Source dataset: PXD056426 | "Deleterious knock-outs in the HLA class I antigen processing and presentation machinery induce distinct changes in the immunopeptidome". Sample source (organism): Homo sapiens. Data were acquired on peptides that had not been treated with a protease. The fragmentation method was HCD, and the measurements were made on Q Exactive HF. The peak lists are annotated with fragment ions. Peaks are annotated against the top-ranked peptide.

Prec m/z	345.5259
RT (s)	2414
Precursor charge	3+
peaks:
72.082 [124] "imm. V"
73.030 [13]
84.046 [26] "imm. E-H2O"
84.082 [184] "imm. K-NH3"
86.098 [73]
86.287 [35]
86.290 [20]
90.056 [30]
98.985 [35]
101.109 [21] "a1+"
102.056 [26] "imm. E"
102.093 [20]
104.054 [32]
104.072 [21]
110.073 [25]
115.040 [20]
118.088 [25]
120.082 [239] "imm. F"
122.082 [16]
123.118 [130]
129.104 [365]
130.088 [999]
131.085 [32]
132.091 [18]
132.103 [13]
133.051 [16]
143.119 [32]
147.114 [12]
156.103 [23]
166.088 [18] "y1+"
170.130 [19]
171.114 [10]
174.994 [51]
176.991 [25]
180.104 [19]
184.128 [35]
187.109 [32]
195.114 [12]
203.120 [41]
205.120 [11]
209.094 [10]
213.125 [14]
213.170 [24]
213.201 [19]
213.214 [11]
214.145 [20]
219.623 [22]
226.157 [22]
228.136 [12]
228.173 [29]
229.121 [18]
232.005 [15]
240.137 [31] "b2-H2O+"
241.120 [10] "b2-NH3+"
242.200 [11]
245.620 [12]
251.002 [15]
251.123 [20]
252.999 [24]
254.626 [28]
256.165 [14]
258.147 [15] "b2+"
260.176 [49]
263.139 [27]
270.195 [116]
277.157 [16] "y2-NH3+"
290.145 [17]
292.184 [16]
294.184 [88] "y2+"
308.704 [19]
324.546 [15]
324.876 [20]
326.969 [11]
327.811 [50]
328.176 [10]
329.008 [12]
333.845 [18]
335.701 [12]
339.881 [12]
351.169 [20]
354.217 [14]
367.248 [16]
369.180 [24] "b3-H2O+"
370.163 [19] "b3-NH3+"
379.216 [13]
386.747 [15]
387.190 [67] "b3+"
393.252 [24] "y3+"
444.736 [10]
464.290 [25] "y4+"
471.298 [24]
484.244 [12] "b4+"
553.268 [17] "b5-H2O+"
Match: KEEPSAVKF (confident, 99%)
Mods: none
Chemical formula: C47H75N11O15
Calculated mass: 1033.5444 Da
Precursor error: +11.1 ppm
Matched intensity: 24%
Bond coverage: 7 of 8
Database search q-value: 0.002
Precursor neutral mass: 1033.556 Da
Order taken from the database: K1-E2